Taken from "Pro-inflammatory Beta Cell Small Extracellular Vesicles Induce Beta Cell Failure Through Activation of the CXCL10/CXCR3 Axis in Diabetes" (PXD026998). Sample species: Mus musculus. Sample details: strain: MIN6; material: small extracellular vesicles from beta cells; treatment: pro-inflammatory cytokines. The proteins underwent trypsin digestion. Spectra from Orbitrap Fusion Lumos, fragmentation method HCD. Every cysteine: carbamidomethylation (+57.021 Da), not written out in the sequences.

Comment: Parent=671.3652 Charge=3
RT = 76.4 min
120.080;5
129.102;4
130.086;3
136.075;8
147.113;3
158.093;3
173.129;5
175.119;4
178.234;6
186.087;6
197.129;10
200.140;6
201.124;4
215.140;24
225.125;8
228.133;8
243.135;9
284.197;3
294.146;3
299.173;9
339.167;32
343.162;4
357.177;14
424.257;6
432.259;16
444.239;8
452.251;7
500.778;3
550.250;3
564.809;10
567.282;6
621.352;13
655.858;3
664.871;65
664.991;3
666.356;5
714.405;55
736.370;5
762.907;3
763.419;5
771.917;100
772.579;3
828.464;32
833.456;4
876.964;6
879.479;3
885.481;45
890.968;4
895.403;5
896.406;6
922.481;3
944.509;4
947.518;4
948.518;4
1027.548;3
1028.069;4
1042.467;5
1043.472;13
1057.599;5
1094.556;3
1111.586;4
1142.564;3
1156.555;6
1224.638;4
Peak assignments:
158.093 → y1-NH3
173.129 → int SI-CO
175.119 → y1
200.140 → int LN-CO
201.124 → int SI
215.140 → a2
225.125 → b2-H2O
228.133 → int LN
243.135 → b2
339.167 → b3-H2O
343.162 → int NLD
357.177 → b3
432.259 → y4
444.239 → y8 2+
452.251 → b4-H2O
500.778 → y9 2+
564.809 → y10 2+
567.282 → b5-H2O
621.352 → y11 2+
655.858 → y12-H2O 2+
664.871 → y12 2+
666.356 → b6-H2O
714.405 → y13 2+
762.907 → y14-H2O 2+
771.917 → y14 2+
828.464 → y15 2+
876.964 → y16-NH3 2+
885.481 → y16 2+
1111.586 → y10-NH3
Ranking:
1. ELNLDVSIQLPSRN[Deamidated]SAVR [98%]
Chemical formula: C85H146N26O30
Bond coverage: 11 of 17
From protein: Complement C3 (C3, Q2UVX4)
Residues: 1290-1307
Order not shown by the fragments: E1-L2, P11-N14, S15-V17